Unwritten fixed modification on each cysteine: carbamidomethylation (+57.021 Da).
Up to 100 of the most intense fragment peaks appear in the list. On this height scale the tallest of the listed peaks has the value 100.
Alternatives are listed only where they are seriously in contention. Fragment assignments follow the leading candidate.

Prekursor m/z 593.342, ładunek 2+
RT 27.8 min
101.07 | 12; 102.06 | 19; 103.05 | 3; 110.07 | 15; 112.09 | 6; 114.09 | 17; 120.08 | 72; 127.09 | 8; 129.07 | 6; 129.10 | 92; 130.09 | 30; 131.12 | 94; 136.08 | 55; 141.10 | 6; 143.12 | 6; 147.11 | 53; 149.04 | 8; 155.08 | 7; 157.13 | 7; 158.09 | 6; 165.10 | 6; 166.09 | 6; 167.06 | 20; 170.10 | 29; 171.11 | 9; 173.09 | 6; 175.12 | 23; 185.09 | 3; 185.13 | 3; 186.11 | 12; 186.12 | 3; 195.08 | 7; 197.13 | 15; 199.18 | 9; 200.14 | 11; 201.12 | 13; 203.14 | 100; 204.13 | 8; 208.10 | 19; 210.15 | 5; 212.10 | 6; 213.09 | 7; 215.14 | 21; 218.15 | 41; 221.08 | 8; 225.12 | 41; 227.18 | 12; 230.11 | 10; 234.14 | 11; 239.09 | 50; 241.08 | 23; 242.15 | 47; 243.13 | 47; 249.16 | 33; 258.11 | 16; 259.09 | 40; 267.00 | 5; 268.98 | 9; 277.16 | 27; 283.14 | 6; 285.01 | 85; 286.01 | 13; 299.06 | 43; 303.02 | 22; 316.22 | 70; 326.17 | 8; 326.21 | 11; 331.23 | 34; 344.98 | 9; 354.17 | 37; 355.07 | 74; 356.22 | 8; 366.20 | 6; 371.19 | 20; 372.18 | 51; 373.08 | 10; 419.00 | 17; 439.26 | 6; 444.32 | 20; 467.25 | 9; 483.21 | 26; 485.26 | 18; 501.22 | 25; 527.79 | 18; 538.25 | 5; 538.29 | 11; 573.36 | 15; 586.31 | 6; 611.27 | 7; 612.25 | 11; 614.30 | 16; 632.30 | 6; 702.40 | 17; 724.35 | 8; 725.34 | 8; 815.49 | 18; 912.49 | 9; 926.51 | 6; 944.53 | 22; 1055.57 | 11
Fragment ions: 147.11: y1, 218.15: y2, 331.23: y3, 444.32: y4, 573.36: y5, 702.40: y6, 815.49: y7, 944.53: y8, 242.15: b2, 371.19: b3, 129.10: y1-H2O, 130.09: y1-NH3, 200.14: y2-H2O, 201.12: y2-NH3, 926.51: y8-H2O, 1055.57: y9-NH3, 527.79: y9-H2O^2, 225.12: b2-NH3, 354.17: b3-NH3, 467.25: b4-NH3, 724.35: b6-H2O, 725.34: b6-NH3, 356.22: internal-ELL, 372.18: internal-ELE, 485.26: internal-LEEL, 501.22: internal-ELEE, 101.07: Imm-Q, 102.06: Imm-E
Shortlist:
1. IQELEELLAK, probability 99%
Elemental formula: C53H92N12O18 | Share of listed intensity explained: 33% | Cleavages seen: 8 of 9 | Organism: Equus caballus | Order not shown by the fragments: I1-Q2

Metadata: Sample from Equus caballus. Experimental condition: material: synovial fluid; extract: ProteoMiner depleted. Protease used: trypsin. Instrument used: Q Exactive.